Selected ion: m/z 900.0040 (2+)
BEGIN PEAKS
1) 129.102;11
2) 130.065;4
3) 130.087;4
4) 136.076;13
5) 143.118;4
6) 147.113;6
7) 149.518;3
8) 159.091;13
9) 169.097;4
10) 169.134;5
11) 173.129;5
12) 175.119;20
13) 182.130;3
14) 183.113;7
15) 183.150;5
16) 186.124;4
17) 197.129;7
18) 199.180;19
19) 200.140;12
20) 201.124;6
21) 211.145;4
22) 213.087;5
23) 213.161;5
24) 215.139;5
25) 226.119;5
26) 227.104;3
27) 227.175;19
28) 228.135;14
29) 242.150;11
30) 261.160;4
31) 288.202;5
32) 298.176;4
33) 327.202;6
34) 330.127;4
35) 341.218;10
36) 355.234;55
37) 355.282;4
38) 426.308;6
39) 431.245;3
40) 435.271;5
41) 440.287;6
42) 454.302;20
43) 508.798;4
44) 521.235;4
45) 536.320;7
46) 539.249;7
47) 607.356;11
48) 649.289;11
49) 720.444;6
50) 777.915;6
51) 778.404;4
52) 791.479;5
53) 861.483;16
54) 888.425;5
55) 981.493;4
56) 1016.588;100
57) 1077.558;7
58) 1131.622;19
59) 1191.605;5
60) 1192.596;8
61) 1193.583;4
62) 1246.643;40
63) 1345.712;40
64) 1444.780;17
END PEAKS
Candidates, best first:
1. LLQVVDDPQALATFLR - very high
Modified residues: none; Elemental formula: C82H135N21O24; Calculated monoisotopic mass: 1797.9989 Da; Mass error: -3.0 ppm; Explained intensity: 70%; Bonds covered: 13 of 15; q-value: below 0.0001; Protein: Glutamate-rich WD repeat-containing protein 1 (GRWD1, Q1JQD2); Location: 183-198; Protein's organism: Bos taurus; Observed mass: 1797.993 Da
Identified fragments: 175.119: y1; 199.180: a2; 200.140: internal-QV-CO; 213.087: internal-DP; 226.119: internal-PQ; 227.175: b2; 228.135: internal-QV; 242.150: internal-LQ; 261.160: internal-FL; 288.202: y2; 327.202: internal-QVV; 330.127: internal-VDD; 341.218: internal-LQV; 355.234: b3; 426.308: a4; 435.271: y3; 440.287: internal-LQVV; 454.302: b4; 508.798: y9^2; 536.320: y4; 607.356: y5; 720.444: y6; 777.915: y14-H2O^2; 778.404: y14-NH3^2; 791.479: y7; 1016.588: y9; 1131.622: y10; 1246.643: y11; 1345.712: y12; 1444.780: y13

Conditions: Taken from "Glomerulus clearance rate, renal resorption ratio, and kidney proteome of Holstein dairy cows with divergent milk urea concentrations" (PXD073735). Species of origin: Bos taurus. Proteolysis was carried out with trypsin. The data come from Q Exactive HF.